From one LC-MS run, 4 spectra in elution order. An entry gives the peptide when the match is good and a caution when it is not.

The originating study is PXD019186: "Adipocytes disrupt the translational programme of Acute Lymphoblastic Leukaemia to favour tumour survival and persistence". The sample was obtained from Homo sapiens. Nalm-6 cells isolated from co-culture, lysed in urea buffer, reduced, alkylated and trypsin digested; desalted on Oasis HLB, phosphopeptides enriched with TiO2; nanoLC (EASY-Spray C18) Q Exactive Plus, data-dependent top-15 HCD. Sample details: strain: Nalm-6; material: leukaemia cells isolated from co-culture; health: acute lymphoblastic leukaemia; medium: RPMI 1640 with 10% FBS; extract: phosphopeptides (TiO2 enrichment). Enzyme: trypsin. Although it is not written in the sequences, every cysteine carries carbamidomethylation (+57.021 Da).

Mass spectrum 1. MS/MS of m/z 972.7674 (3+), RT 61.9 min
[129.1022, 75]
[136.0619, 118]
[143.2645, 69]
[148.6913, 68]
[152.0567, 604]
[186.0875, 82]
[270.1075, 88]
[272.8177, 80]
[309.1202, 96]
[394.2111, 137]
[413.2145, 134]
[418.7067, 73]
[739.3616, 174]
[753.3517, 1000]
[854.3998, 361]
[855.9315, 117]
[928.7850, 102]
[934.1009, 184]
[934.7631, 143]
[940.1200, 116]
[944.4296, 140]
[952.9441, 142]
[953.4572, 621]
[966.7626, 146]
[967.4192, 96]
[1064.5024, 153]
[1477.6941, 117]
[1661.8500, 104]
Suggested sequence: QGASIQGGSQPGGFS(+79.97)PGQNQVTPQDHEK (85%); or anything else (15%)
Chemical formula: C118H183N38O47P
Termini: one end was not made by the enzyme
Matched peaks:
129.1022,y1-H2O
186.0875,b2
413.2145,y3
739.3616,y13 2+
753.3517,y6
854.3998,y7
952.9441,y18-H3PO4 2+
966.7626,p-H2O 3+
1064.5024,y9-NH3
1477.6941,y13

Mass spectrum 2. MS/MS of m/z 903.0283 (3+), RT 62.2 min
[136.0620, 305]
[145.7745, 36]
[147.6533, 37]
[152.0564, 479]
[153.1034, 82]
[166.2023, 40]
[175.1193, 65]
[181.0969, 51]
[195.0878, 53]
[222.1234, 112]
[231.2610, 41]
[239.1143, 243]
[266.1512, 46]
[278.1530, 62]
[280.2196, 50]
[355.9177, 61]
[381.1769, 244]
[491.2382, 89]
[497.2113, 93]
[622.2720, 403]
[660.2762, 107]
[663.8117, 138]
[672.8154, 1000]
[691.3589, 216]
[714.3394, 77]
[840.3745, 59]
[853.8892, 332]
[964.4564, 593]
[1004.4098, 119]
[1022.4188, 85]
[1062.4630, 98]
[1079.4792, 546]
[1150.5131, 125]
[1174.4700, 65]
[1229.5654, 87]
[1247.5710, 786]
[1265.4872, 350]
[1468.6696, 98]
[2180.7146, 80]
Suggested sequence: SGTNHYSTSSCT(+79.97)PPAN(+0.98)GTDSIMANR (90%)
Chemical formula: C104H164N33O46PS2
Matched peaks:
175.1193,y1
266.1512,int. PPA
381.1769,int. PPAN(+0.98)
491.2382,y4
497.2113,b5
660.2762,b6
663.8117,y13-H2O 2+
672.8154,y13 2+
691.3589,y6
714.3394,y14-H3PO4 2+
964.4564,y9
1004.4098,b10-H2O
1022.4188,b10
1062.4630,y10-NH3
1079.4792,y10
1150.5131,y11
1174.4700,y21 2+
1229.5654,y12-H2O
1247.5710,y12
1265.4872,b12-H3PO4

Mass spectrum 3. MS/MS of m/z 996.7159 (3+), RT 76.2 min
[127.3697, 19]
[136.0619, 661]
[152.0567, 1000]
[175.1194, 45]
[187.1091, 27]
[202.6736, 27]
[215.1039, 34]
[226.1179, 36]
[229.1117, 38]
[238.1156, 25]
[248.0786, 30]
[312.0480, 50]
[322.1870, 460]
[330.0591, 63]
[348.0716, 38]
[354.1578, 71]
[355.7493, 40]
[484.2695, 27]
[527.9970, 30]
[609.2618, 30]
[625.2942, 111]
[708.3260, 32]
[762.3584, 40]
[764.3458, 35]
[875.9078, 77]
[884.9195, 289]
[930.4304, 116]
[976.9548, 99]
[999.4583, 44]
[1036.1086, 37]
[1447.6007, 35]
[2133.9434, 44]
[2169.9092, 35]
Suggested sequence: VDS(+79.97)S(+79.97)TNSSPSPQQSESLS(+79.97)PAHTSDFR (40%); or VDS(+79.97)ST(+79.97)NSSPSPQQSESLS(+79.97)PAHTSDFR (20%); or VDSS(+79.97)T(+79.97)NSSPSPQQSESLS(+79.97)PAHTSDFR (20%); or anything else (20%)
Matched peaks (top candidate):
175.1194,y1
187.1091,a2
215.1039,b2
322.1870,y2
609.2618,int. PAHTSD
625.2942,y5
708.3260,y13-H3PO4 2+
762.3584,y6
884.9195,y16-H3PO4 2+
930.4304,y8
976.9548,y18-H3PO4 2+
999.4583,y9-H3PO4

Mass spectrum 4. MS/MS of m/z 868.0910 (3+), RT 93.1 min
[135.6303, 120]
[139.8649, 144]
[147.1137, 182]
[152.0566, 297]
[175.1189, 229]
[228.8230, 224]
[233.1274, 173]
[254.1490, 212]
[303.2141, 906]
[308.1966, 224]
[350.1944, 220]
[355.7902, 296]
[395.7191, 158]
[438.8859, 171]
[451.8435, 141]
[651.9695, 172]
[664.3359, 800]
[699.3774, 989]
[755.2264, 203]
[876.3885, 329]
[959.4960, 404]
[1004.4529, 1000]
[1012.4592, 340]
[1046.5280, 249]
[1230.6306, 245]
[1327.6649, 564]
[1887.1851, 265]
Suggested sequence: ASLPPLPLY(+79.97)DQPPSSPYPSPDKR (80%); or AS(+79.97)LPPLPLYDQPPSSPYPSPDKR (10%)
Matched peaks (top candidate):
175.1189,y1
254.1490,b3-H2O
303.2141,y2
308.1966,int. LPP
350.1944,y6 2+
664.3359,y12 2+
699.3774,y6
959.4960,y8
1012.4592,y17 2+
1046.5280,y9
1327.6649,y12